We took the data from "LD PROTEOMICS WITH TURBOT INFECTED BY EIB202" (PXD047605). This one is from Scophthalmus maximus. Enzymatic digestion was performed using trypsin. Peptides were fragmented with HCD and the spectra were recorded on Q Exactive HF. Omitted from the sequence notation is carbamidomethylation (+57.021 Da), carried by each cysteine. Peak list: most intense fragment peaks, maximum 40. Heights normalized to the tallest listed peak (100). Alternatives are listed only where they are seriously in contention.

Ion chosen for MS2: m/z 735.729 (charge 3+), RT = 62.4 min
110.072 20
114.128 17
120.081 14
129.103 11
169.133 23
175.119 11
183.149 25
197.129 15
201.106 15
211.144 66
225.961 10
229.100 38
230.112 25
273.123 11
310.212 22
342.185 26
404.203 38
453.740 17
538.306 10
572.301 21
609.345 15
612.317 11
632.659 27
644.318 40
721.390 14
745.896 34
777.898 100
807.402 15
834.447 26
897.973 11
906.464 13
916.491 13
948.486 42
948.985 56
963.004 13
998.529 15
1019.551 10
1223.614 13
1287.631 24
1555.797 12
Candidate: IPVPMLPGLPM[+15.9949]ANHGNYIVR, probability 90%
Modified residues: oxidation on M11; Calculated monoisotopic mass: 2204.1598 Da; Intensity explained: 70%; Backbone bonds with an ion: 6 of 19
Peak assignments: 110.072 imm H, 169.133 internal PV-CO, 175.119 y1, 183.149 a2, 197.129 internal PV, 201.106 internal PM-CO, 211.144 b2, 229.100 internal PM, 310.212 b3, 342.185 internal PML, 538.306 b5, 609.345 internal PMLPGL, 612.317 y11-CH4SO²⁺, 632.659 y17³⁺, 644.318 y11²⁺, 745.896 y14-CH4SO²⁺, 777.898 y14²⁺, 834.447 y15²⁺, 916.491 y17-CH4SO²⁺, 948.486 y17²⁺, 948.985 y17²⁺ M+1, 1287.631 y11